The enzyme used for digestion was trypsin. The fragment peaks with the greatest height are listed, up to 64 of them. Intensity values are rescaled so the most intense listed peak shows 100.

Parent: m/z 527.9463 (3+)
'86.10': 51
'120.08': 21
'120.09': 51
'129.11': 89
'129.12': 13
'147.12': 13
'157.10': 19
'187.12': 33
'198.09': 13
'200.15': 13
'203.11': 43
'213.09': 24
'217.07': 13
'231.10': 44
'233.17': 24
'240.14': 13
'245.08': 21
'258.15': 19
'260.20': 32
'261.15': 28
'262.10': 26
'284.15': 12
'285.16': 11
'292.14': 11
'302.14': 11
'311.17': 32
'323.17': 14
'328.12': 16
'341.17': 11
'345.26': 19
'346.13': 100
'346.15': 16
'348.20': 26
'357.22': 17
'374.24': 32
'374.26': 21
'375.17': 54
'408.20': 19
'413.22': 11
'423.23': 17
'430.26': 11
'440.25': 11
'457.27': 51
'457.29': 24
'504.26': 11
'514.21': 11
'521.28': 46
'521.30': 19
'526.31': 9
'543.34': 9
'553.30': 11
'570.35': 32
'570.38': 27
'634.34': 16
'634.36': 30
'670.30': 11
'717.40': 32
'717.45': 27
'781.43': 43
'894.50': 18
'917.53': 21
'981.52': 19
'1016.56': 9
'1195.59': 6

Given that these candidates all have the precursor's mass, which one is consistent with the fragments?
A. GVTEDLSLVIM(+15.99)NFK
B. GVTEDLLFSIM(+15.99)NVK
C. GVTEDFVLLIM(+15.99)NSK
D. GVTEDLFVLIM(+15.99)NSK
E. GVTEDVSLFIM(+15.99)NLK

Answer: E
For the b and y ions, the match counts are 3 for A, 3 for B, 4 for C, 4 for D and 11 for E.

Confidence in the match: 99%
Interpreted peaks:
346.13	internal TED
375.17	internal IM(+15.99)N
521.28	y4
781.43	y6
374.24	y3
570.35	y5-CH4SO
260.20	y2
634.36	y5
261.15	y4++
348.20	internal SLF
120.08	F immonium
981.52	y8
258.15	b3
157.10	b2
408.20	internal FIM(+15.99)
894.50	y7
357.22	y3-NH3
240.14	b3-H2O
147.12	y1
504.26	y4-NH3
670.30	b7-H2O